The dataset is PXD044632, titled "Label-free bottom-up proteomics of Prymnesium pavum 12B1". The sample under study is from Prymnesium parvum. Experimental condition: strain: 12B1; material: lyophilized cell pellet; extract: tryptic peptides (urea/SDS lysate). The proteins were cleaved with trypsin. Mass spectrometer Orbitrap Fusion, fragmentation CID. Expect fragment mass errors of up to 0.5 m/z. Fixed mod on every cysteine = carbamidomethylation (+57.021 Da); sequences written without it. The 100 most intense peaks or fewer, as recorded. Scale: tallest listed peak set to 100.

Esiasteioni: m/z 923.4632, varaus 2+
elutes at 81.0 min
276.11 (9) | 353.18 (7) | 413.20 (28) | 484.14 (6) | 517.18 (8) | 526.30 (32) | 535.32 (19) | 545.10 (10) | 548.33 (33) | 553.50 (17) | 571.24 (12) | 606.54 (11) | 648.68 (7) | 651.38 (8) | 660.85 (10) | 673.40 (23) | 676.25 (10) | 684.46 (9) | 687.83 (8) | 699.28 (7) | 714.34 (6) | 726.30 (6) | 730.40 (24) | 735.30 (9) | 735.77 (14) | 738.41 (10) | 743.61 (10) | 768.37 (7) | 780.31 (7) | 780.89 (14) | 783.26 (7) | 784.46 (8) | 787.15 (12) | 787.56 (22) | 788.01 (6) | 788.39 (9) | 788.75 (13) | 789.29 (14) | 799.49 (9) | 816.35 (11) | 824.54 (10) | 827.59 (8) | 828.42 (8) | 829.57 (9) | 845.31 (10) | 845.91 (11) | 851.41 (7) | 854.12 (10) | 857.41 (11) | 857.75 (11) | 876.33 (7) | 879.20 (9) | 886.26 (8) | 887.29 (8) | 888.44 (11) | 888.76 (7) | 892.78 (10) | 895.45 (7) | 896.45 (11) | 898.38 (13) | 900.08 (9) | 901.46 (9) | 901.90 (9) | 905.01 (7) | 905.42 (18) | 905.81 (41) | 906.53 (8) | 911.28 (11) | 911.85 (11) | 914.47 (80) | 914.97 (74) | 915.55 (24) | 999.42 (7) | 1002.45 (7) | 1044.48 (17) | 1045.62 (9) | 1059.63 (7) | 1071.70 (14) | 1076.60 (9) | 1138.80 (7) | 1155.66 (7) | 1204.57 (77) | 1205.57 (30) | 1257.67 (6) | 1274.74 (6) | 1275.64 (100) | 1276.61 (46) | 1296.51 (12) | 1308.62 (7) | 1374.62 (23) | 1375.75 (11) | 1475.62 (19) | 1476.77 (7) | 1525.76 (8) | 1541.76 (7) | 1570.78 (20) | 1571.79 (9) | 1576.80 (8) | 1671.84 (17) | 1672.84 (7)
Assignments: 276.11 (y2), 353.18 (b4-H2O), 413.20 (y3), 526.30 (y4), 571.24 (b6), 673.40 (y5), 687.83 (y12++), 730.40 (y6), 738.41 (y13++), 784.46 (b8-H2O), 787.56 (y7), 914.47 (precursor-H2O++), 1044.48 (y9), 1045.62 (y9 isotope), 1059.63 (b10), 1155.66 (b12-H2O), 1204.57 (y10), 1205.57 (y10 isotope), 1257.67 (y11-H2O), 1275.64 (y11), 1276.61 (y11 isotope), 1374.62 (y12), 1375.75 (y12 isotope), 1475.62 (y13), 1476.77 (y13 isotope), 1570.78 (b15), 1571.79 (b15 isotope), 1576.80 (y14), 1671.84 (b16)
Call: GVLTTVACEQGGFLHTR
Confidence: secure
Not ruled out: none found
Modified residues: only the fixed ones
Formula: C79H128N24O25S
Mass error: -4.6 ppm
Share of listed intensity explained: 46%
Bond coverage: 13 of 16
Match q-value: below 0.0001
Species: Prymnesium parvum
Measured neutral mass: 1844.912 Da